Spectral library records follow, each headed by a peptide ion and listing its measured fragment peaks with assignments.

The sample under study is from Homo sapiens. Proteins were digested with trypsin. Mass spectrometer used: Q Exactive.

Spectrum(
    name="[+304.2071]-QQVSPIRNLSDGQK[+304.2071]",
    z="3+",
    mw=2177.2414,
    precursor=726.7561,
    peak_list=[
    (305.2140,14,"cleaved tag"),
    (323.2225,25),
    (388.2875,6),
    (433.2733,18,"b1"),
    (451.3159,26,"y1"),
    (453.2859,3),
    (481.2836,5),
    (508.3417,27),
    (552.2748,3),
    (556.4218,3),
    (561.3315,18,"b2"),
    (579.3777,4,"y2"),
    (609.3890,26),
    (636.3998,75,"y3"),
    (660.4003,16,"b3"),
    (696.3301,40),
    (724.4167,25),
    (747.4318,19,"b4"),
    (751.4271,6,"y4"),
    (771.9316,20,"b11²⁺"),
    (795.4022,15),
    (825.4635,31),
    (838.4589,17,"y5"),
    (924.4419,25),
    (988.5266,14),
    (1009.5597,62),
    (1011.5685,46),
    (1292.5938,100),
    (1296.6010,18),
    (1386.7346,37),
    (1856.9713,52),
    (1864.9882,51)
]
)
Probability correct: 0.99